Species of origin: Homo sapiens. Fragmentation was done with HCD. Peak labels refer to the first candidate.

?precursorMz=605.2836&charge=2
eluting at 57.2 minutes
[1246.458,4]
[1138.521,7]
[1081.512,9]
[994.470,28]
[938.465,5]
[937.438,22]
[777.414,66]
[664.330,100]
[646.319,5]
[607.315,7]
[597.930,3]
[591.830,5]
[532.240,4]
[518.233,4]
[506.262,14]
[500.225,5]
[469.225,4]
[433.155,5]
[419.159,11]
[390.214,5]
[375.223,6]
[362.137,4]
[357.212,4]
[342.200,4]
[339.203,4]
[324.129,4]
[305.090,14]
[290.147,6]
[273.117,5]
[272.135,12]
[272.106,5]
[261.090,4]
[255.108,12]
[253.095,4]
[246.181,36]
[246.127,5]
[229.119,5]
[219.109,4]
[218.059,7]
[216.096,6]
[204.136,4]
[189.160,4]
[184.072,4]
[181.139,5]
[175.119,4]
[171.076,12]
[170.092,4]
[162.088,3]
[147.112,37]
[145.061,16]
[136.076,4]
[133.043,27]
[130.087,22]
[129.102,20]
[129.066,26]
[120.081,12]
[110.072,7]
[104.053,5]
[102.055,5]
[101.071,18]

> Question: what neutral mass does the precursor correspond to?
(m/z − 1.00728) × 2 = 1208.553 Da.

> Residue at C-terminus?
Residue: lysine (K).

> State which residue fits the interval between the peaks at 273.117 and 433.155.
gap=160.038; residue=cysteine (C) with carbamidomethylation; residue mass=160.031

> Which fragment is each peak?
mz,ion
101.071,a(2)
102.055,imm(E)
104.053,imm(M)
129.066,b(2)
129.102,y(1)-H2O
130.087,y(1)-NH3
133.043,imm(C(cam))
145.061,internal GS
147.112,y(1)
216.096,b(3)
218.059,internal GC(+57.02)
229.119,internal EV
246.181,y(2)
255.108,b(4)-H2O
261.090,internal ME
273.117,b(4)
305.090,internal SGC(+57.02)
357.212,y(3)-H2O
362.137,internal TME
375.223,y(3)
419.159,internal GTME
433.155,b(5)
469.225,y(8) 2+
506.262,y(4)
532.240,y(10)-H2O 2+
607.315,y(5)
646.319,y(6)-H2O
664.330,y(6)
777.414,y(7)
937.438,y(8)
994.470,y(9)
1081.512,y(10)
1138.521,y(11)

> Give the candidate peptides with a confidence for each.
  AGSGC(+57.02)LGTMEVK (firm)

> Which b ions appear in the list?
b2, b3, b4 and b5.

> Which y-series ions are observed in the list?
y1, y2, y3, y4, y5, y6, y7, y8, y9, y10 and y11.

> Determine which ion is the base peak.
What appears at m/z 664.330 is y(6), namely the last 6 residues (GTMEVK), charge 1+.

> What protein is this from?
Partitioning defective 6 homolog beta (PARD6B, Q9BYG5), residues 9 to 20.